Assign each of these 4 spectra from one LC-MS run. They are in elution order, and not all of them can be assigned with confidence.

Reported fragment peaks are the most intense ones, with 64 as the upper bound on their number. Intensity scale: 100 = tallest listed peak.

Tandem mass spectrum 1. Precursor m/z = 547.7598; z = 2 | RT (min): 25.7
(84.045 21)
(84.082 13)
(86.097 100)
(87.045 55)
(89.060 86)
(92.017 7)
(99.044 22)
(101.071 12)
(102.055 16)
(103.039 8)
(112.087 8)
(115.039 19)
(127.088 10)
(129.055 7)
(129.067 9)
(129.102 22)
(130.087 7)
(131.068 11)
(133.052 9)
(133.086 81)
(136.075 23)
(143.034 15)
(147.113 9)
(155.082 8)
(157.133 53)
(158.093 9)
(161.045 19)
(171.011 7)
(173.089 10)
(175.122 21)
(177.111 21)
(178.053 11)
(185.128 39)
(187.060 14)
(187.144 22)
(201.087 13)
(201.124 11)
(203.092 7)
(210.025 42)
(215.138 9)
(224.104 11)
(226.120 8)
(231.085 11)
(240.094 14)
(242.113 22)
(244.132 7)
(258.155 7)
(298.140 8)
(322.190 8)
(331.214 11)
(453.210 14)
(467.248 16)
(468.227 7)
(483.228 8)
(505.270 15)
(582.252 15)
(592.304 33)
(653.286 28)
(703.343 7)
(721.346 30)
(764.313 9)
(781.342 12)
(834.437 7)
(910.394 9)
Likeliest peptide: LAEQAERYD (confidence 0.85)
Ion assignments:
84.045 → immonium E-H2O
86.097 → immonium L/I
101.071 → immonium Q
102.055 → immonium E
112.087 → immonium R-NH3
136.075 → immonium Y
157.133 → a2
185.128 → b2
453.210 → y3
582.252 → y4
653.286 → y5
764.313 → y6-NH3
781.342 → y6
910.394 → y7

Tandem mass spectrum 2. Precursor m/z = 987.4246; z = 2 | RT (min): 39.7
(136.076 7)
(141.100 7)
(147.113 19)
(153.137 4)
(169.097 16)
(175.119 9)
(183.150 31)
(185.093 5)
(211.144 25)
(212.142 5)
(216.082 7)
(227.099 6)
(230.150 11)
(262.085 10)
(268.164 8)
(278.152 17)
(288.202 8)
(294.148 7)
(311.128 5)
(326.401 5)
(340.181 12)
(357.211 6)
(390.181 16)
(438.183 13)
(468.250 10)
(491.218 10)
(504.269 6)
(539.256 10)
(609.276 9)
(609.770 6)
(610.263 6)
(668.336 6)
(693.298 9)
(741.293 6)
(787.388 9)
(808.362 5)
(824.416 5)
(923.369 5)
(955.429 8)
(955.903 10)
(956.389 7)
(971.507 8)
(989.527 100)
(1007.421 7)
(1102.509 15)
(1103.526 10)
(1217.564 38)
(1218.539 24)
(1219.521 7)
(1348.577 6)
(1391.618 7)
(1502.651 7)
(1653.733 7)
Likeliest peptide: [+26.0157]-LAEQAERYDDM[+15.9949]ATC[+57.0215]MK (confidence 0.85)
Ion assignments:
136.076 → immonium Y
147.113 → y1
183.150 → a2
211.144 → b2
278.152 → y2
340.181 → b3
438.183 → y3
468.250 → b4
609.276 → b10++
610.263 → y5
668.336 → b6
824.416 → b7
955.429 → p-CH4SO++
1102.509 → b9
1217.564 → b10

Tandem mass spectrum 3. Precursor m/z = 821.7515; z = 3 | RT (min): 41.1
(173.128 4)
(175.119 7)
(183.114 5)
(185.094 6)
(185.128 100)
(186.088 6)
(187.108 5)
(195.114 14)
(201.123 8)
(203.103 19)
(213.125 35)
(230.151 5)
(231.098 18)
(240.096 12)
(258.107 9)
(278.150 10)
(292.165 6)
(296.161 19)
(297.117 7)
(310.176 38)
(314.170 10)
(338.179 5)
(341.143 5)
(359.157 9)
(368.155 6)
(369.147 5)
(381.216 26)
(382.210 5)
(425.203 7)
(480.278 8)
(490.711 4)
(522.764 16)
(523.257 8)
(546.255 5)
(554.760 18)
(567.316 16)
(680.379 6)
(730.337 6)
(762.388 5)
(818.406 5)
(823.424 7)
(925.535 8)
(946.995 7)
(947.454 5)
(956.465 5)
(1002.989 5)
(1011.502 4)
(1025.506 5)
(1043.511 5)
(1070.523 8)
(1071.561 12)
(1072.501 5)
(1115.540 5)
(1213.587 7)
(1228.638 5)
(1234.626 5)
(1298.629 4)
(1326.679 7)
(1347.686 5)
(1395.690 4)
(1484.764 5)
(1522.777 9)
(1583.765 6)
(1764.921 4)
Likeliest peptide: [+42.0106]-AVTEQGAELSNEERNLLSVAYK (confidence 0.40)
Ion assignments:
173.128 → internal VT-CO
183.114 → internal VT-H2O
185.128 → a2
186.088 → internal QG
187.108 → internal SV
195.114 → b2-H2O
201.123 → internal VT
203.103 → internal TE-CO
213.125 → b2
231.098 → internal TE
240.096 → internal EQ-H2O
258.107 → internal EQ
292.165 → y2-H2O
296.161 → b3-H2O
310.176 → y2
314.170 → b3
359.157 → internal TEQ
381.216 → y3
425.203 → b4-H2O
480.278 → y4
567.316 → y5
946.995 → y17++
1522.777 → y13
1764.921 → y15

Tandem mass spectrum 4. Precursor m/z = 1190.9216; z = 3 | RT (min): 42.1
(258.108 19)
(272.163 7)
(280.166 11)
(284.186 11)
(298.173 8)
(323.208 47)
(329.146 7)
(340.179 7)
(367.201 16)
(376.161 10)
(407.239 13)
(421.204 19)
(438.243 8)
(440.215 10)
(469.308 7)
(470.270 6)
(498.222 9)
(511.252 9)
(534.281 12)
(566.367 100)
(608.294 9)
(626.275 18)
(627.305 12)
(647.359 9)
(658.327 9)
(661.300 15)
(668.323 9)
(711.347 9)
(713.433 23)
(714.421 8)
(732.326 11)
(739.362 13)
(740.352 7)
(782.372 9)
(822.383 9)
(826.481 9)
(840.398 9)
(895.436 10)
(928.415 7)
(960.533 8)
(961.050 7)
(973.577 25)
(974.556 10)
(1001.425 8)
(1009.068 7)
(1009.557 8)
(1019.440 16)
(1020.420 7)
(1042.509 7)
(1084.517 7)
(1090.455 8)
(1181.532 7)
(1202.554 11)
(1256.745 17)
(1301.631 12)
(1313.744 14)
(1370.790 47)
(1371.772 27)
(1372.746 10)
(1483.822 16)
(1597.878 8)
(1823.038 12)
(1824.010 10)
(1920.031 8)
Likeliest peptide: RVESKYGPPC[+57.0215]PPC[+57.0215]PAPEFEGGPSVFLFPPKPK at M+2 (confidence 0.60)
Ion assignments:
323.208 → internal PPK
469.308 → y4
566.367 → y5
627.305 → b11-H2O++
713.433 → y6
840.398 → b15-NH3++
973.577 → y8
1256.745 → y11
1313.744 → y12
1370.790 → y13

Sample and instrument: Sample: Mus musculus. Conditions of this sample: material: cerebral cortex; genotype: Cre control; sex: female; time: 3 months of age; extract: anti-14-3-3θ immunoprecipitation. Digestion enzyme: trypsin. Instrument used: LTQ Orbitrap Velos. Fragmentation used: HCD.